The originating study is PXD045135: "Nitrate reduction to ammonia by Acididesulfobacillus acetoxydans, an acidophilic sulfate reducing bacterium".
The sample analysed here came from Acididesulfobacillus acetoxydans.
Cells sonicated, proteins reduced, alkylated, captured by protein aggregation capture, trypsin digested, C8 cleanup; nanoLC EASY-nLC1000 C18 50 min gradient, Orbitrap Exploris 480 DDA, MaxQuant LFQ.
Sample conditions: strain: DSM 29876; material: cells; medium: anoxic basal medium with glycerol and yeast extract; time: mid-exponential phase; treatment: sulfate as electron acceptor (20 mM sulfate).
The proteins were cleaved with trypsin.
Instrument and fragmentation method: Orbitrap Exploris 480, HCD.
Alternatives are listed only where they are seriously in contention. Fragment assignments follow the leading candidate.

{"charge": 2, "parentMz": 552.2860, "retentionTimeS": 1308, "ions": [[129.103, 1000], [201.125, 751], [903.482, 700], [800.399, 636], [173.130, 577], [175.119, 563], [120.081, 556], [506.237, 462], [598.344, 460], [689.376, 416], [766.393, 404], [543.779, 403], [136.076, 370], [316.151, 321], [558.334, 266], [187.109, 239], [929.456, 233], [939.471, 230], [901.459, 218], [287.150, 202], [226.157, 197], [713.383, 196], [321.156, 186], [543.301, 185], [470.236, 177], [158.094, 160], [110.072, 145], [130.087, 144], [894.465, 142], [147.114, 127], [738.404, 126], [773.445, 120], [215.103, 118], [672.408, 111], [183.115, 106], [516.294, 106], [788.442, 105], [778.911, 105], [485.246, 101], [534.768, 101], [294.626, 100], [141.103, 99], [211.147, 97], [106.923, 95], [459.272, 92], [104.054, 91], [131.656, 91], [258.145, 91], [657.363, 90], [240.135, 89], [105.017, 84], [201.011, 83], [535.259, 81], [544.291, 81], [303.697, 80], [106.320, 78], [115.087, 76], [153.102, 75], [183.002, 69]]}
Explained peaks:
175.12 → y1
598.34 → y4
800.40 → y6
506.24 → b4
766.39 → b6
929.46 → b7
158.09 → y1-NH3
321.16 → y2-NH3
939.47 → y7-NH3
470.24 → y7-NH3++
287.15 → b2-NH3
901.46 → a7
543.78 → parent-NH3++
316.15 → int. SDL
120.08 → imm(F)
136.08 → imm(Y)
Best match: FRSDLFYR
Match probability: 98%
Modifications: none
Molecular formula: C52H74N14O13
Calculated mass: 1102.5560 Da
Bond coverage: 4 of 7
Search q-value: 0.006
Order taken from the database: F1-R2, S3-D4, L5-F6